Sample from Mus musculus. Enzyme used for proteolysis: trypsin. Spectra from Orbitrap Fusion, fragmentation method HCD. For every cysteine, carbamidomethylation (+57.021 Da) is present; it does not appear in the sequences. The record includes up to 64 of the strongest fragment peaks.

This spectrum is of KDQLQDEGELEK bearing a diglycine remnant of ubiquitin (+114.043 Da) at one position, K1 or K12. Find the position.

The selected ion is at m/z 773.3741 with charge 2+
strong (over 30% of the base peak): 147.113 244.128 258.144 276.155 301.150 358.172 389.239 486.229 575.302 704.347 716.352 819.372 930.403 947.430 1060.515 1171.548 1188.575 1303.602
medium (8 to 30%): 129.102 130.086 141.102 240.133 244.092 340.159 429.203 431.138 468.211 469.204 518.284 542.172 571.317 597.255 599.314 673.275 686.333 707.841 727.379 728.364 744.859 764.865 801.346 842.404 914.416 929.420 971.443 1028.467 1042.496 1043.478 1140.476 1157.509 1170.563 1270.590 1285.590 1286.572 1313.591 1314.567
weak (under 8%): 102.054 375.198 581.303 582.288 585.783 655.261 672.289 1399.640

Supporting ion data: y7 at 819.372, y8 at 947.430 and y9 at 1060.515. Fit: K1, not K12. So it is K1: K[+114.0429]DQLQDEGELEK.

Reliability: high, 99%
Fragment assignments:
- y1, 147.11
- y2, 276.16
- y3, 389.24
- y4, 518.28
- y5, 575.30
- y6, 704.35
- y7, 819.37
- y8, 947.43
- y9, 1060.52
- y10, 1188.58
- y11, 1303.60
- b2, 358.17
- b3, 486.23
- b4, 599.31
- b5, 727.38
- b6, 842.40
- b7, 971.44
- b8, 1028.47
- b9, 1157.51
- b10, 1270.59
- b11, 1399.64
- y1-H2O, 129.10
- y1-NH3, 130.09
- y2-H2O, 258.14
- y6-H2O, 686.33
- y8-H2O, 929.42
- y8-NH3, 930.40
- y9-H2O, 1042.50
- y10-H2O, 1170.56
- y10-NH3, 1171.55
- y10-H2O++, 585.78
- y11-H2O, 1285.59
- y11-NH3, 1286.57
- b2-H2O, 340.16
- b3-NH3, 469.20
- b4-H2O, 581.30
- b4-NH3, 582.29
- b9-NH3, 1140.48
- a4, 571.32
- p-NH3++, 764.87
- int DQ, 244.09
- int DEGE, 431.14
- E immonium, 102.05